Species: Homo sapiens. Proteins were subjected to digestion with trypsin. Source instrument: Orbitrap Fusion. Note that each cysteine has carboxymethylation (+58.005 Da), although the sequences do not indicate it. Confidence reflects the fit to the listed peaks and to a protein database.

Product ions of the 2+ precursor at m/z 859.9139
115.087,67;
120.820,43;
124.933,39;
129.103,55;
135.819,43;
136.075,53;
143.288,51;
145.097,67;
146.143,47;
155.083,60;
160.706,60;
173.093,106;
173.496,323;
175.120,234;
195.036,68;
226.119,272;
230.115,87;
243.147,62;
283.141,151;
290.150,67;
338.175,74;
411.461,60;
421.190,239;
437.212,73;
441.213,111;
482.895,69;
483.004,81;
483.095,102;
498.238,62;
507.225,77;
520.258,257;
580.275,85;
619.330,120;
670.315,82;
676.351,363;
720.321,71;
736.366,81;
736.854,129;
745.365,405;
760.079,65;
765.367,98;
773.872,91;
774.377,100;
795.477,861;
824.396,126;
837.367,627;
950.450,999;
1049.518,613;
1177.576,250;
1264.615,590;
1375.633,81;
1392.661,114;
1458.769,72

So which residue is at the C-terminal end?
R (arginine).

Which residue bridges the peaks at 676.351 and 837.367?
Peak-to-peak difference 161.016; matches cysteine (C) with carboxymethylation, residue mass 161.015.

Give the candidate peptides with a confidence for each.
- TAGPQSQVLCGVVMDR [99%]

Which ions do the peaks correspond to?
a2	145.10
b2-H2O	155.08
b2	173.09
y1	175.12
int. PQ	226.12
b3	230.12
int. GPQ	283.14
y2	290.15
y3	421.19
b5-H2O	437.21
int. PQSQ	441.21
y4	520.26
y5	619.33
b7	670.32
y6	676.35
y13-H2O²⁺	736.37
y13-NH3²⁺	736.85
y13²⁺	745.37
y14-NH3²⁺	765.37
y14²⁺	773.87
y14²⁺+i	774.38
y7	837.37
y8	950.45
y9	1049.52
y10	1177.58
y11	1264.62
y12-NH3	1375.63
y12	1392.66

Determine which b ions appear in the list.
b2, b3 and b7.

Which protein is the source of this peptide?
Alpha-adducin (ADD1, P35611), residues 516 to 531.

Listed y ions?
y1, y2, y3, y4, y5, y6, y7, y8, y9, y10, y11, y12, y13 and y14.

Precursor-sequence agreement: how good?
Referenced to the computed m/z of 859.9136, the error is +0.3 ppm.